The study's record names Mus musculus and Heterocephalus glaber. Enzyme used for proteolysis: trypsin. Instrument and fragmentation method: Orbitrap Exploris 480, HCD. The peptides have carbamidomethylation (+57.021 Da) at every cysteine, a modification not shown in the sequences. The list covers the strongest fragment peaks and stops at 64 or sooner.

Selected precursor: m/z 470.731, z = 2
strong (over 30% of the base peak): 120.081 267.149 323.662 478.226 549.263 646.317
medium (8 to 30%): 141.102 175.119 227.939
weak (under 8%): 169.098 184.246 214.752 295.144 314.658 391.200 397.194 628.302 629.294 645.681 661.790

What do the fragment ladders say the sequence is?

Given a precursor m/z of 470.731 and a charge of 2+, the neutral mass equals 939.447 Da.

y ladder as read from the C-terminus, with water plus a proton (19.018) as the base:
y1 175.119: +156.101 = R
y ion 478.226: +303.107 = a gap of unknown composition
y ion 549.263: +71.037 = A
y ion 646.317: +97.054 = P
MH+ minus the last y ion: 294.14 = a gap consistent with F + F

So far the sequence reads <294.14>PA<303.107>R, with masses in place of the unread parts.

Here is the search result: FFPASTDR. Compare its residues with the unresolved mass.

Gap 294.14 -> FF (294.137)
Gap 303.107 -> STD (303.107)
Whole peptide: calculated 939.445 Da, measured 939.447.

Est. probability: 0.99
Explained peaks: imm. F 120.081, internal PA-CO 141.102, internal PA 169.098, y1 175.119, a2 267.149, b2 295.144, y6-H2O 2+ 314.658, y6 2+ 323.662, y7 2+ 397.194, y4 478.226, y5 549.263, y6-H2O 628.302, y6-NH3 629.294, y6 646.317